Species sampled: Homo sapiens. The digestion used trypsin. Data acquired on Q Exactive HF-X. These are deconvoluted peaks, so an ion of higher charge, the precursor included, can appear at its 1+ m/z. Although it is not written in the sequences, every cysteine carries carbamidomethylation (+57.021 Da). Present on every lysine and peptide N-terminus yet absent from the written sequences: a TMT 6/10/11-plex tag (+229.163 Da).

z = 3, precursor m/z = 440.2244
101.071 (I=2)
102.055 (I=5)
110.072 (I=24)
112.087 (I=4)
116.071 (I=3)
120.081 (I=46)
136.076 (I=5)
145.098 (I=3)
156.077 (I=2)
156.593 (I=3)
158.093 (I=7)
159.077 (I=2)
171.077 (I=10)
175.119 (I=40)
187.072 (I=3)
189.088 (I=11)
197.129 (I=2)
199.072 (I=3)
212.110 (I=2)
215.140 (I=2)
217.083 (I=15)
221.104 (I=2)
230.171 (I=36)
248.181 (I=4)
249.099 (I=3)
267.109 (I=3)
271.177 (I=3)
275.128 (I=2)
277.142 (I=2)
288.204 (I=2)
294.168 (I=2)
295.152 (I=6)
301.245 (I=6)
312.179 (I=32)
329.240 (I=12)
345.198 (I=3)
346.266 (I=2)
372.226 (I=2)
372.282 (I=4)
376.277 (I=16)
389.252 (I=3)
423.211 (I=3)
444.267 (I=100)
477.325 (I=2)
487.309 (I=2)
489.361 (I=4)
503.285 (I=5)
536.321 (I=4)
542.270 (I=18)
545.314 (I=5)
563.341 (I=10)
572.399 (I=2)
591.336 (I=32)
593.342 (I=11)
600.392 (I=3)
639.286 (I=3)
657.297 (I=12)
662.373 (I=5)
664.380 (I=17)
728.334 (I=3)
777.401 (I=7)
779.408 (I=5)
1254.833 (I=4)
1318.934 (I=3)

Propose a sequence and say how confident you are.
1) VDFADTEHR (99%)

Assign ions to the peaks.
immonium E: 102.055
immonium H: 110.072
immonium R-NH3: 112.087
immonium F: 120.081
y2++: 156.593
y1-NH3: 158.093
AD-CO internal: 159.077
y1: 175.119
AD internal: 187.072
DT-CO internal: 189.088
DT-H2O internal: 199.072
y3-H2O++: 212.110
DT internal: 217.083
intact tag: 230.171
EH-H2O internal: 249.099
EH internal: 267.109
y2-H2O: 294.168
y2-NH3: 295.152
a1: 301.245
y2: 312.179
b1: 329.240
y3-H2O: 423.211
b2: 444.267
y4: 542.270
a3: 563.341
b3: 591.336
y5-H2O: 639.286
y5: 657.297
b4: 662.373
y6: 728.334
b5: 777.401

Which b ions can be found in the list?
b1, b2, b3, b4 and b5.

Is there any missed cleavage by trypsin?
No site was missed.

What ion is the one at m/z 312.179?
Identity of m/z 312.179: y2 - the last 2 residues (HR), charge 1+.